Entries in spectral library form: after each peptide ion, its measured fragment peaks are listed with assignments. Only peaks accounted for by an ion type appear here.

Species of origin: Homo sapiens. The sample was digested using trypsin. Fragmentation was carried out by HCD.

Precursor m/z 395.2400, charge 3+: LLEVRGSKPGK
[
129.105   67 <y1-H2O>
147.116   10 <y1>
199.184   999 <a2>
204.138   13 <y2>
215.144   121 <y4²⁺>
227.179   308 <b2>
301.193   104 <y3>
342.206   16 <int(LEV)>
]
Assignment confidence: 90%

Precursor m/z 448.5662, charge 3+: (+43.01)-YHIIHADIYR
[
199.180   94 <int(II-CO)>
209.102   19 <int(HA)>
223.155   332 <int(HI-CO)>
227.175   28 <int(II)>
251.149   517 <int(HI)>
316.140   17 <a2>
321.155   96 <y2-NH3>
338.181   190 <y2>
344.135   305 <b2>
354.184   190 <b5²⁺>
364.231   191 <int(HII)>
379.876   798 <y9³⁺>
387.697   846 <y6²⁺>
389.704   19 <b6²⁺>
429.224   26 <a3>
437.214   21 <int(IHAD)>
442.890   214 <parent-NH3³⁺>
444.239   200 <y7²⁺>
451.265   519 <y3>
457.218   284 <b3>
500.782   212 <y8²⁺>
503.761   15 <b8²⁺>
549.271   22 <y4-NH3>
566.291   751 <y4>
569.310   346 <y9²⁺>
570.303   226 <b4>
637.329   999 <y5>
774.387   426 <y6>
887.473   384 <y7>
1000.553   84 <y8>
]
Assignment confidence: 99%

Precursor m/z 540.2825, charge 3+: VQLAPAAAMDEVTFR
[
120.081   144 <imm(F)>
141.102   63 <int(AP-CO)>
143.081   29 <int(AA)>
157.133   135 <int(LA-CO)>
169.097   122 <int(AP)>
175.091   61 <int(AM-CO)>
175.119   193 <y1>
185.129   63 <int(LA)>
201.123   27 <int(VT)>
203.085   28 <int(AM)>
211.108   80 <b2-NH3>
217.083   29 <int(DE-CO)>
228.134   252 <b2>
240.135   177 <int(APA)>
242.151   126 <int(QL)>
245.077   103 <int(DE)>
247.075   76 <int(MD)>
305.160   41 <y2-NH3>
311.172   158 <int(APAA)>
313.186   93 <int(QLA)>
322.187   116 <y2>
341.219   200 <b3>
376.117   67 <int(MDE)>
406.208   41 <y3-NH3>
410.242   64 <int(QLAP)>
412.256   211 <b4>
423.237   366 <y3>
505.281   31 <y4-NH3>
509.310   30 <b5>
522.303   436 <y4>
557.235   72 <int(PAAAMD)>
580.344   223 <b6>
633.342   32 <y5-H2O>
651.350   654 <y5>
722.422   139 <b8>
748.359   32 <y6-H2O>
766.372   999 <y6>
897.412   400 <y7>
968.447   111 <y8>
1039.486   85 <y9>
]
Assignment confidence: 99%

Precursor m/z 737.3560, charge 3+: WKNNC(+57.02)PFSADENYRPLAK
[
120.081   135 <imm(F)>
129.102   999 <y1-H2O>
130.087   229 <y1-NH3>
133.043   153 <imm(C(cam))>
136.076   341 <imm(Y)>
147.113   336 <y1>
159.092   961 <imm(W)>
217.133   197 <int(PF-CO)>
218.151   163 <y2>
229.093   223 <int(NN)>
245.129   84 <int(PF)>
298.155   802 <b2-NH3>
315.181   270 <b2>
316.115   142 <int(ADE)>
332.161   73 <int(PFS)>
389.123   238 <int(NNC(+57.02))>
428.287   218 <y4>
429.225   156 <b3>
495.774   184 <y8²⁺>
518.225   129 <int(PFSAD)>
584.387   113 <y5>
632.320   131 <y11²⁺>
675.325   227 <y17³⁺>
686.265   96 <b5-NH3>
703.296   156 <b5>
705.857   76 <y12²⁺>
706.353   76 <y12²⁺ iso1>
731.679   141 <parent-NH3³⁺>
732.010   233 <parent-NH3³⁺ iso1>
745.874   73 <y13-NH3²⁺>
747.454   146 <y6>
754.381   635 <y13²⁺>
825.881   81 <y14-NH3²⁺>
834.396   243 <y14²⁺>
861.501   231 <y7>
891.419   216 <y15²⁺>
939.930   185 <y16-NH3²⁺>
948.439   557 <y16²⁺>
990.533   231 <y8>
1012.490   121 <y17²⁺>
1032.469   90 <b17²⁺>
1032.977   150 <b17²⁺ iso1>
1088.550   96 <y9-NH3>
1105.566   295 <y9>
1176.599   289 <y10>
1263.636   318 <y11>
1410.699   87 <y12>
1507.756   317 <y13>
]
Assignment confidence: 99%